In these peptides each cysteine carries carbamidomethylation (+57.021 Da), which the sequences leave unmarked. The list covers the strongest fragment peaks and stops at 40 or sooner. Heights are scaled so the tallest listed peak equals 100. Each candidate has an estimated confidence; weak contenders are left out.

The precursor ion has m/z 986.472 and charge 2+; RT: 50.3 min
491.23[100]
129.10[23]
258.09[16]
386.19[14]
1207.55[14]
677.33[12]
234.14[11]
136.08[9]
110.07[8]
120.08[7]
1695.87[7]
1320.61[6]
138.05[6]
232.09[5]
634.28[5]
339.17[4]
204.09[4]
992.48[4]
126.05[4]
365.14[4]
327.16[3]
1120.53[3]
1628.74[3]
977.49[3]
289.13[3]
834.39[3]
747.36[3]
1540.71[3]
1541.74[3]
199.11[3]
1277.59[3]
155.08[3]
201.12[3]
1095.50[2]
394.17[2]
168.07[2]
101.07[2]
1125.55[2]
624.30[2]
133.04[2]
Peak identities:
234.14 y2
394.17 y3
491.23 y4
677.33 y6
992.48 y9
1120.53 y10
1207.55 y11
1540.71 y14
232.09 b3
1095.50 b11
327.16 b4-H2O
634.28 b7-H2O
747.36 b8-H2O
834.39 b9-H2O
1277.59 b13-H2O
201.12 int SL
258.09 int PC
289.13 int CK
386.19 int PCK
101.07 immonium Q
133.04 immonium C(cam)
136.08 immonium Y
Candidate sequences:
1. SGSLSGYLSQDTVSVPCKS (99%)
Mods: only the fixed ones; Monoisotopic mass: 1970.9255 Da; Intensity explained: 70%; Bonds covered: 10 of 18; Precursor neutral mass: 1970.929 Da

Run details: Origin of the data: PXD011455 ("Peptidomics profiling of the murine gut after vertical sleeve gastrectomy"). The sample is from Mus musculus. The sample: extract: 80% acetonitrile supernatant, HLB solid phase extraction, reduced and alkylated peptides. Protease: none. Instrument: Q Exactive.